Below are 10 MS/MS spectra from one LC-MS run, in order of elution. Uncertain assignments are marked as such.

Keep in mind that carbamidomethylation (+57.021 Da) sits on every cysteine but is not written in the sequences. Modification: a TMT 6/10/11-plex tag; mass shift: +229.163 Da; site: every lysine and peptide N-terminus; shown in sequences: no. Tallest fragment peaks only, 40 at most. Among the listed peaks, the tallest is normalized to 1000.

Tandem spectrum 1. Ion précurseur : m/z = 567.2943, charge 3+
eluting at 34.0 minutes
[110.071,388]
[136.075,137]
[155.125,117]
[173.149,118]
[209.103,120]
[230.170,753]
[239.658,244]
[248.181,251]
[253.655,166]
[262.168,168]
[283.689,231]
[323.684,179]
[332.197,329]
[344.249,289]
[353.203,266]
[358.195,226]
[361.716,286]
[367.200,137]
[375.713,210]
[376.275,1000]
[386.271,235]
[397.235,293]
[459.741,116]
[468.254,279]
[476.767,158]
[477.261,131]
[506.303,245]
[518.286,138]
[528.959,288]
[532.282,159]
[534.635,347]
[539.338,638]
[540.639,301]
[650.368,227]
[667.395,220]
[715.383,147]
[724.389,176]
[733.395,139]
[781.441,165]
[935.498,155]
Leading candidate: RHAS[+79.9663]SANQYK (prob. 90%); alternatively RHASS[+79.9663]ANQYK (prob. 5%)
These differ only in where the modification sits.
Modified residues: phosphorylation on S4
Precursor neutral mass: 1698.861 Da
Order not fixed by the main ion series: A3-A6
Explained peaks (best match): immonium H = 110.071, immonium Y = 136.075, int HA = 209.103, whole tag = 230.170, b2-NH3^2 = 253.655, b2^2 = 262.168, b4-H3PO4^2 = 332.197, b5-H3PO4^2 = 375.713, y1 = 376.275, b1 = 386.271, b7-H3PO4^2 = 468.254, b2-NH3 = 506.303, b8-H3PO4^2 = 532.282, p-H3PO4^3 = 534.635, y2 = 539.338, y3-NH3 = 650.368, y3 = 667.395, y4 = 781.441, b7-H3PO4 = 935.498

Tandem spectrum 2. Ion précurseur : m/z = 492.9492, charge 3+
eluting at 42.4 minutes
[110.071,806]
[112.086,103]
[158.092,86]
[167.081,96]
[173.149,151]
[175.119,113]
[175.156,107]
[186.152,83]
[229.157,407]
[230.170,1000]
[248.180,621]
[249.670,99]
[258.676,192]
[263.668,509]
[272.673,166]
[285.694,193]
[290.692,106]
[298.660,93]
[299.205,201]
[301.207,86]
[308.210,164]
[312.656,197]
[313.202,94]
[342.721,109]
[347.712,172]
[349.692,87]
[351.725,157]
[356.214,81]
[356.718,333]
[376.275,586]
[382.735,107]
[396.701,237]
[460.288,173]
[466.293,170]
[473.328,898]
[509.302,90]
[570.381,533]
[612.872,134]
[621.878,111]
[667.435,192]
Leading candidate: ARS[+79.9663]VSPPPK (prob. 90%); alternatively ARSVS[+79.9663]PPPK (prob. 10%)
These differ only in where the modification sits.
Modified residues: phosphorylation on S3
Precursor neutral mass: 1475.826 Da
Order not fixed by the main ion series: V4-S5
Explained peaks (best match): immonium R-NH3 = 112.086, b2^2 = 229.157, whole tag = 230.170, b3-H3PO4^2 = 263.668, y3^2 = 285.694, b1 = 301.207, b3^2 = 312.656, b4-H3PO4^2 = 313.202, b5-H3PO4^2 = 356.718, y1 = 376.275, b5-H2O^2 = 396.701, p-H3PO4^3 = 460.288, y2 = 473.328, y3 = 570.381, y4 = 667.435

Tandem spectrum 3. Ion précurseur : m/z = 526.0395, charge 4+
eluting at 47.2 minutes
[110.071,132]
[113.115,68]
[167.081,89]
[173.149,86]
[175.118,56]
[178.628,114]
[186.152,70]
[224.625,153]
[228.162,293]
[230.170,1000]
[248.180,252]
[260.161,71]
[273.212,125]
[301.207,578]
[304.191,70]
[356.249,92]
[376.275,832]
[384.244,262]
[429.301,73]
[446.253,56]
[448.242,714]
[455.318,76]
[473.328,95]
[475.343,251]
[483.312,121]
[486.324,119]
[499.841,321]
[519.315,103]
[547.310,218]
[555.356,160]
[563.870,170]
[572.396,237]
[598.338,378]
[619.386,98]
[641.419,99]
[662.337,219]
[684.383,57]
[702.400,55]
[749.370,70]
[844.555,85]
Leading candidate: AM[+15.9949]VDSQQKS[+79.9663]PVK (prob. 99%)
Modified residues: oxidation on M2 and phosphorylation on S9
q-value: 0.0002
Precursor neutral mass: 2100.129 Da
Order not fixed by the main ion series: Q6-S9
Explained peaks: whole tag = 230.170, a1 = 273.212, b1 = 301.207, y1 = 376.275, b2-CH4SO = 384.244, b2 = 448.242, y2 = 475.343, b3-CH4SO = 483.312, int QK = 486.324, y5-H3PO4^2 = 499.841, a3 = 519.315, b3 = 547.310, y6-H3PO4^2 = 563.870, y3 = 572.396, b4-CH4SO = 598.338, y4-H3PO4 = 641.419, b4 = 662.337, b5 = 749.370

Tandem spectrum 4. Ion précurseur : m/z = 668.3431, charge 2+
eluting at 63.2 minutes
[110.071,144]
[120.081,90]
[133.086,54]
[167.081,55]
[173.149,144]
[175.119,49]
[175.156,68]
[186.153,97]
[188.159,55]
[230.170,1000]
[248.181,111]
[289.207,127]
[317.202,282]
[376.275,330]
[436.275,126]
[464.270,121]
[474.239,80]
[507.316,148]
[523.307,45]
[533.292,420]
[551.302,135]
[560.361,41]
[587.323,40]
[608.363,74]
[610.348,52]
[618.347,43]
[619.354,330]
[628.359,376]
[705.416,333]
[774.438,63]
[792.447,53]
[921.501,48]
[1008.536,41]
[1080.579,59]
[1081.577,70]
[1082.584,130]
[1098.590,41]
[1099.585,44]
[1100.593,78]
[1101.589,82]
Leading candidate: SFS[+79.9663]PTMK (prob. 99%)
Modified residues: phosphorylation on S3
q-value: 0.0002
Precursor neutral mass: 1334.672 Da
Order not fixed by the main ion series: none
Explained peaks: immonium F = 120.081, whole tag = 230.170, a1 = 289.207, b1 = 317.202, y1 = 376.275, a2 = 436.275, b2 = 464.270, y2 = 507.316, b3-H3PO4 = 533.292, y3 = 608.363, p-H3PO4^2 = 619.354, y4 = 705.416, y5-H3PO4 = 774.438, y6-H3PO4 = 921.501

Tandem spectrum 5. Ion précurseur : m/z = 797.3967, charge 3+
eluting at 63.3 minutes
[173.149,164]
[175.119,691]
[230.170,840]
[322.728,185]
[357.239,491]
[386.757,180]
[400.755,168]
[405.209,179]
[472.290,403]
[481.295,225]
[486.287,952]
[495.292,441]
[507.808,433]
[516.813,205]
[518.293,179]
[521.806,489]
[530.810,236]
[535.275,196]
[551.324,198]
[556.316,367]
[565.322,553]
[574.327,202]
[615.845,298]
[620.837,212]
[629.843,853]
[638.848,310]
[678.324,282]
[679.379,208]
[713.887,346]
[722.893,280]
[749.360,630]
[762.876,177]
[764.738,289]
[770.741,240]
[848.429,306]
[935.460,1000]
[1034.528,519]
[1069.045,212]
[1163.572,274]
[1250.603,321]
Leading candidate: KGS[+79.9663]SGNASEVSVACLTER (prob. 90%); alternatively KGSS[+79.9663]GNASEVSVACLTER (prob. 10%)
These differ only in where the modification sits.
Modified residues: phosphorylation on S3
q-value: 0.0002
Precursor neutral mass: 2389.168 Da
Order not fixed by the main ion series: K1-G2, S3-N6, T16-E17
Explained peaks (best match): y1 = 175.119, whole tag = 230.170, b2^2 = 322.728, b3-H3PO4^2 = 357.239, b4-H3PO4^2 = 400.755, y3 = 405.209, b6-H3PO4^2 = 486.287, y4 = 518.293, b7-H3PO4^2 = 521.806, b6^2 = 535.275, b8-H3PO4^2 = 565.322, b9-H3PO4^2 = 629.843, y5 = 678.324, b10-H3PO4^2 = 679.379, b11-H3PO4^2 = 722.893, y6 = 749.360, b11-H2O^2 = 762.876, p-H3PO4^3 = 764.738, y7 = 848.429, y8 = 935.460, y9 = 1034.528, y10 = 1163.572, y11 = 1250.603

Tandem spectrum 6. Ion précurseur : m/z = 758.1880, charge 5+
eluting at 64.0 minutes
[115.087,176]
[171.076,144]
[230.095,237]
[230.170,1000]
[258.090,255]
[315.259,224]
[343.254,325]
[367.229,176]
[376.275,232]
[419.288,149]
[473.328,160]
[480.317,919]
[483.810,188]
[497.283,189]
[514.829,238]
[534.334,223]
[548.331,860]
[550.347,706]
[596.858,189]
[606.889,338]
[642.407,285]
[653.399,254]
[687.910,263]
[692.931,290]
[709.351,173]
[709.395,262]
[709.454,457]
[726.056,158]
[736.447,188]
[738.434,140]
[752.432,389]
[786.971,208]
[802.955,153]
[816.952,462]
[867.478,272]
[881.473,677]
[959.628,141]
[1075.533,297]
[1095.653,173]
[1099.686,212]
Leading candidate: HIKEEPLS[+79.9663]EEEPCTSTAIAS[+79.9663]PEKK (prob. 99%)
Modified residues: phosphorylation on S8 and phosphorylation on S20
Precursor neutral mass: 3785.904 Da
Order not fixed by the main ion series: S8-S20, P21-K23
Explained peaks: int PC-CO = 230.095, whole tag = 230.170, int PC = 258.090, b1 = 367.229, y1 = 376.275, b3^2 = 419.288, b2 = 480.317, b4^2 = 483.810, y5-H3PO4^2 = 514.829, b5^2 = 548.331, y6-H3PO4^2 = 550.347, b6^2 = 596.858, y7-H3PO4^2 = 606.889, y8-H3PO4^2 = 642.407, b7^2 = 653.399, b8-H3PO4^2 = 687.910, y9-H3PO4^2 = 692.931, y10-H3PO4^2 = 736.447, b9-H3PO4^2 = 752.432, y11-H3PO4^2 = 786.971, b10-H3PO4^2 = 816.952, b11-H3PO4^2 = 881.473, y4 = 959.628, b5 = 1095.653, y6-H3PO4 = 1099.686

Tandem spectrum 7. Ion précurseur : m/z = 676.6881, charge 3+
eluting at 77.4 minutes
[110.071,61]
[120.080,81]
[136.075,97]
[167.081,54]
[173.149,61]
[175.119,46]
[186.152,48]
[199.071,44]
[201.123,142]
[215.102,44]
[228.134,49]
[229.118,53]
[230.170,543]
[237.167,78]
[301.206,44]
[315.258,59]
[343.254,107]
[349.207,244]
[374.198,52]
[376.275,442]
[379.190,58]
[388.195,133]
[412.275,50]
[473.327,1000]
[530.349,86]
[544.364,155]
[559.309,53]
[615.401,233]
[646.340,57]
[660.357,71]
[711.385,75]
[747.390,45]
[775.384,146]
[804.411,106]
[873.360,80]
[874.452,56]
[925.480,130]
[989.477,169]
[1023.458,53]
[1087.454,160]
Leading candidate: IS[+79.9663]M[+15.9949]SEVDLNVAAPK (prob. 85%); alternatively ISM[+15.9949]S[+79.9663]EVDLNVAAPK (prob. 15%)
These differ only in where the modification sits.
Modified residues: phosphorylation on S2 and oxidation on M3
Precursor neutral mass: 2027.042 Da
Order not fixed by the main ion series: S2-E5, V6-D7, L8-V10
Explained peaks (best match): int EV-CO = 201.123, int VD = 215.102, int LN = 228.134, int EV = 229.118, whole tag = 230.170, y2^2 = 237.167, a1 = 315.258, b1 = 343.254, y1 = 376.275, b2-H3PO4 = 412.275, y2 = 473.327, y3 = 544.364, b3-H3PO4 = 559.309, y4 = 615.401, b4-H3PO4 = 646.340, b5-H3PO4 = 775.384, b5 = 873.360, b6-H3PO4 = 874.452, b7-H3PO4 = 989.477, b7-CH4SO = 1023.458, b7 = 1087.454

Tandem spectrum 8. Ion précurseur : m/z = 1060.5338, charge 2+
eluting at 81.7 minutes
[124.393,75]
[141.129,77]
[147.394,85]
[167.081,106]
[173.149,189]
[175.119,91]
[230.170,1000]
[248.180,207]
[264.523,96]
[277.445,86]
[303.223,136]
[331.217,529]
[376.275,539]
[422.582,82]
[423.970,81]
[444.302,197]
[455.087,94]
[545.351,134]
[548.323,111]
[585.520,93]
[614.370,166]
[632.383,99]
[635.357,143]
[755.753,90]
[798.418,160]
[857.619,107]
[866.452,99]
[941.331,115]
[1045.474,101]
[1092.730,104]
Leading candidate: TLTS[+79.9663]PGDLDIYSGDK (prob. 98%)
Modified residues: phosphorylation on S4
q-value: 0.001
Precursor neutral mass: 2119.053 Da
Order not fixed by the main ion series: S4-I10, G13-D14
Explained peaks: whole tag = 230.170, a1 = 303.223, b1 = 331.217, y1 = 376.275, b2 = 444.302, b3 = 545.351, y3 = 548.323, b4-H3PO4 = 614.370, y4 = 635.357, y5 = 798.418

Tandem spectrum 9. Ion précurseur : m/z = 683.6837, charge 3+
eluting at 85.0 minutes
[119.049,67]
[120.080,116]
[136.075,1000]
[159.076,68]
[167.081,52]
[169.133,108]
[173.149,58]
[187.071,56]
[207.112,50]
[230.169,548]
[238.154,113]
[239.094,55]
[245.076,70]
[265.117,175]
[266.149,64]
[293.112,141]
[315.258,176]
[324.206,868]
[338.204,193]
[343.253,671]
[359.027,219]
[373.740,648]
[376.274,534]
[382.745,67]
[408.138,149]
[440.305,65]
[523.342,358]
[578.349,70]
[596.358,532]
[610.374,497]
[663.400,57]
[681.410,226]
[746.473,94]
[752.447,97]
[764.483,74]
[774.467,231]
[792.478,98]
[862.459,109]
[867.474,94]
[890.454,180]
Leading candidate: LPSS[+79.9663]PVYEDAASFK (prob. 80%); alternatively LPS[+79.9663]SPVYEDAASFK (prob. 15%)
These differ only in where the modification sits.
Precursor neutral mass: 2048.029 Da
Explained peaks (best match): immonium F = 120.080, immonium Y = 136.075, int AS = 159.076, int DA = 187.071, whole tag = 230.169, int ED = 245.076, int YE-CO = 265.117, int YE = 293.112, a1 = 315.258, b1 = 343.253, y1 = 376.274, int YED = 408.138, b2 = 440.305, y2 = 523.342, b4-H3PO4 = 596.358, y3 = 610.374, y4-H2O = 663.400, y4 = 681.410, y5 = 752.447, b6-H3PO4 = 792.478, a6 = 862.459, y6 = 867.474, b6 = 890.454

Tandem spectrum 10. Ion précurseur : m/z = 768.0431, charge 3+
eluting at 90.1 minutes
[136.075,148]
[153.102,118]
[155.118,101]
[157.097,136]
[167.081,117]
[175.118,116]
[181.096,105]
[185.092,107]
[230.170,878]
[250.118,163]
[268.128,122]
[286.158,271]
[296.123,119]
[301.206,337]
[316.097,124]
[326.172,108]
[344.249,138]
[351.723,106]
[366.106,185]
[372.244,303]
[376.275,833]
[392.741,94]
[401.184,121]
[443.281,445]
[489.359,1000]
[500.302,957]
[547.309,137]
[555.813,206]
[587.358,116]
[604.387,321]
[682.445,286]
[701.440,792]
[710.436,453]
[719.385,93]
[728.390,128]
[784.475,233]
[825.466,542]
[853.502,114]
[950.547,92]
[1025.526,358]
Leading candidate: AAAGPLDMS[+79.9663]LPST[+79.9663]PDIK (prob. 65%); alternatively AAAGPLDMSLPS[+79.9663]T[+79.9663]PDIK (prob. 35%)
These differ only in where the modification sits.
Precursor neutral mass: 2301.107 Da
Explained peaks (best match): int PS-CO = 157.097, int PS-H2O = 167.081, int PS = 185.092, whole tag = 230.170, b1 = 301.206, int PLD = 326.172, a2 = 344.249, int PST[+79.9663] = 366.106, b2 = 372.244, y1 = 376.275, y5-H3PO4^2 = 392.741, b3 = 443.281, y2 = 489.359, b4 = 500.302, y3-NH3 = 587.358, y3 = 604.387, a6 = 682.445, y4 = 701.440, b6 = 710.436, y5-H3PO4 = 784.475, b7 = 825.466, b9-H3PO4 = 1025.526

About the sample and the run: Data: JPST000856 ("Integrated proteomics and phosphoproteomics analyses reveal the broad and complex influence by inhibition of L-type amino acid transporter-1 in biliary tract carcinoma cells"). The sample was taken from Homo sapiens. The sample: strain: HuCCT1; material: biliary tract cancer cells; extract: IMAC phosphopeptide enrichment. The protease used was trypsin. Run on Q Exactive.